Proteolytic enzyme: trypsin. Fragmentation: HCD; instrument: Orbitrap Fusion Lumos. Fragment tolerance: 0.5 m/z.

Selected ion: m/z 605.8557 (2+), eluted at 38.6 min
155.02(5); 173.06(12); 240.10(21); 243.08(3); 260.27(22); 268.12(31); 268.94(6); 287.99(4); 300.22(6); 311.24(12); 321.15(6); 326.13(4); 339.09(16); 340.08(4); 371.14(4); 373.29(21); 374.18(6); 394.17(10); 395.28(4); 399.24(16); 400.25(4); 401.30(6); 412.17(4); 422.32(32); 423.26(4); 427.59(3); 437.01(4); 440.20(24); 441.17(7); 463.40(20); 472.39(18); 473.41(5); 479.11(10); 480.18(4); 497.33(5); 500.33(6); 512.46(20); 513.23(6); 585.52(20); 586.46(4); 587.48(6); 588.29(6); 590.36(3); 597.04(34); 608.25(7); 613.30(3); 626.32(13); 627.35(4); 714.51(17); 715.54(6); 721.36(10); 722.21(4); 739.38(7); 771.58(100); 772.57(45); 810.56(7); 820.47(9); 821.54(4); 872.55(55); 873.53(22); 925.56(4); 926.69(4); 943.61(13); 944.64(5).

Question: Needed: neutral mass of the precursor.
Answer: The value is 1209.697 Da, the product of (m/z − 1.00728) and 2.

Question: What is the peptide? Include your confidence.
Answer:
1. (-17.03)-QGVATGEIVILK - confident, 99%

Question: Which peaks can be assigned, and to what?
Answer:
a3	240.10
y2	260.27
b3	268.12
a4	311.24
b4-H2O	321.15
b4	339.09
y3	373.29
y3 M+1	374.18
a5	412.17
b5-H2O	422.32
b5	440.20
b5 M+1	441.17
y9-H2O^2	463.40
y4	472.39
y4 M+1	473.41
b6	497.33
y5	585.52
y5 M+1	586.46
parent-H2O^2	597.04
b7-H2O	608.25
b7	626.32
b7 M+1	627.35
y6	714.51
y6 M+1	715.54
b8-H2O	721.36
b8-H2O M+1	722.21
b8	739.38
y7	771.58
y7 M+1	772.57
b9-H2O	820.47
y8	872.55
y8 M+1	873.53
y9-H2O	925.56
y9	943.61
y9 M+1	944.64

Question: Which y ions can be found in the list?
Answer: y2, y3, y4, y5, y6, y7, y8 and y9.

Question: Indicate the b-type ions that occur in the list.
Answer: b3, b4, b5, b6, b7 and b8.

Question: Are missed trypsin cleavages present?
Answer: Missed cleavages: none.

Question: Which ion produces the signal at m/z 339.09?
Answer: At m/z 339.09 the ion is b4, which denotes the first 4 residues (QGVA), charge 1+.